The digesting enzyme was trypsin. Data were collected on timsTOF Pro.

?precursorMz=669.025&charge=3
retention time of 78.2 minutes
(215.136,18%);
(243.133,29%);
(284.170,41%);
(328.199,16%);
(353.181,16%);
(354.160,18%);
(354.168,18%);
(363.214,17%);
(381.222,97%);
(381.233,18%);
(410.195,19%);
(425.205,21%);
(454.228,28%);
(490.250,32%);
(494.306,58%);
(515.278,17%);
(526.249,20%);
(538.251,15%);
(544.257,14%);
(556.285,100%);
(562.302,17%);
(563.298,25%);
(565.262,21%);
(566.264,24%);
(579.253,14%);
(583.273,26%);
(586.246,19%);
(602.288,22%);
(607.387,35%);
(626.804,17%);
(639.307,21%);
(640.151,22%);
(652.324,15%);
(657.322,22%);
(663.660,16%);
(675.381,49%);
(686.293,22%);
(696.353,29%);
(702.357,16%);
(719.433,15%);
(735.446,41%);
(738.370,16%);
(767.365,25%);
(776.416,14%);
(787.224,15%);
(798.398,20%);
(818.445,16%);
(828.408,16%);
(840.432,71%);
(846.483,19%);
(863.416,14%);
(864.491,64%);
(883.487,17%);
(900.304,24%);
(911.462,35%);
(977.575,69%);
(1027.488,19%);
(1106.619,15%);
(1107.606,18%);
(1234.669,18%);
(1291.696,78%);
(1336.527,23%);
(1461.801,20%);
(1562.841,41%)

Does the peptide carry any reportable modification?
Negative.

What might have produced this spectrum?
ELEATGLGGAELEQLLPHK
Confidence: high

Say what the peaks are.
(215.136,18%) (a_2);
(243.133,29%) (b_2);
(284.170,41%) (y_2);
(328.199,16%) (n/a);
(353.181,16%) (n/a);
(354.160,18%) (n/a);
(354.168,18%) (b_3-H2O);
(363.214,17%) (y_3-H2O);
(381.222,97%) (y_3);
(381.233,18%) (n/a);
(410.195,19%) (n/a);
(425.205,21%) (b_4-H2O);
(454.228,28%) (n/a);
(490.250,32%) (n/a);
(494.306,58%) (y_4);
(515.278,17%) (n/a);
(526.249,20%) (b_5-H2O);
(538.251,15%) (n/a);
(544.257,14%) (b_5);
(556.285,100%) (n/a);
(562.302,17%) (n/a);
(563.298,25%) (n/a);
(565.262,21%) (n/a);
(566.264,24%) (n/a);
(579.253,14%) (n/a);
(583.273,26%) (b_6-H2O);
(586.246,19%) (n/a);
(602.288,22%) (n/a);
(607.387,35%) (y_5);
(626.804,17%) (n/a);
(639.307,21%) (n/a);
(640.151,22%) (n/a);
(652.324,15%) (n/a);
(657.322,22%) (n/a);
(663.660,16%) (n/a);
(675.381,49%) (n/a);
(686.293,22%) (n/a);
(696.353,29%) (b_7-H2O);
(702.357,16%) (n/a);
(719.433,15%) (n/a);
(735.446,41%) (y_6);
(738.370,16%) (n/a);
(767.365,25%) (n/a);
(776.416,14%) (n/a);
(787.224,15%) (n/a);
(798.398,20%) (n/a);
(818.445,16%) (n/a);
(828.408,16%) (b_9);
(840.432,71%) (n/a);
(846.483,19%) (y_7-H2O);
(863.416,14%) (n/a);
(864.491,64%) (y_7);
(883.487,17%) (n/a);
(900.304,24%) (n/a);
(911.462,35%) (n/a);
(977.575,69%) (y_8);
(1027.488,19%) (n/a);
(1106.619,15%) (y_9);
(1107.606,18%) (n/a);
(1234.669,18%) (y_11);
(1291.696,78%) (y_12);
(1336.527,23%) (n/a);
(1461.801,20%) (y_14);
(1562.841,41%) (y_15)